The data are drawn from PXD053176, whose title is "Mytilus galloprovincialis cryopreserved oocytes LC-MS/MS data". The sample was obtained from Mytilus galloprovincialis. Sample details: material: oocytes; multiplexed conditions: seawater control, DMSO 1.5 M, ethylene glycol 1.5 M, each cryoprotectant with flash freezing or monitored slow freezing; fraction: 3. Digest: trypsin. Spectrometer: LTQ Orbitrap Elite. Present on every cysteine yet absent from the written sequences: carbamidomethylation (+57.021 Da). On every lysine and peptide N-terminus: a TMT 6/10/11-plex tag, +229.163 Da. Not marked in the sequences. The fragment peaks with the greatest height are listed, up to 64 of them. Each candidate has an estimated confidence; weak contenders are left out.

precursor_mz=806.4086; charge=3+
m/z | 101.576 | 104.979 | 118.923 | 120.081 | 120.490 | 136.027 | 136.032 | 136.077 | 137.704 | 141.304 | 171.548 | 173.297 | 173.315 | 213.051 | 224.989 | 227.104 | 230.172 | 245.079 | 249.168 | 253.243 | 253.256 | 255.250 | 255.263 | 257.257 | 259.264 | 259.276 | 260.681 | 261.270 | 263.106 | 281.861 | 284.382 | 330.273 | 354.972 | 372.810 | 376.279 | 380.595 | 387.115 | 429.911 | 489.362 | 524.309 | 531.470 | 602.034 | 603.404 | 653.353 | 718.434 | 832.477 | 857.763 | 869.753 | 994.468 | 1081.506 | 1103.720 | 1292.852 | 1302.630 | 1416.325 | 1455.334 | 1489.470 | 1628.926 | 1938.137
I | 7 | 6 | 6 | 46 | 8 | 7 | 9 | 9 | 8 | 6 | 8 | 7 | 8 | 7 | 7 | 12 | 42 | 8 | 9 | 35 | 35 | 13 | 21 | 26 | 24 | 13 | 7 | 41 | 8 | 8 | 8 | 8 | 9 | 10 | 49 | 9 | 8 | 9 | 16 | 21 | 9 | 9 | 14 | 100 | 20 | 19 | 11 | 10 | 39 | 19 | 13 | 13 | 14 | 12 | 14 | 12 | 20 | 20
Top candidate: FFEPEDSFDEINDNIK (very likely, 90%)
PTMs: only the fixed ones
Elemental formula: C104[13C]8H163N21[15N]2O36
Calculated mass: 2416.1840 Da
Precursor mass error: +8.2 ppm
Precursor neutral mass: 2416.204 Da
Peak identities: imm(F) (120.081); tag ion (230.172); y1 (376.279); y2 (489.362); b2 (524.309); y3 (603.404); b3 (653.353); y4 (718.434); y5 (832.477); b6 (994.468); b7 (1081.506)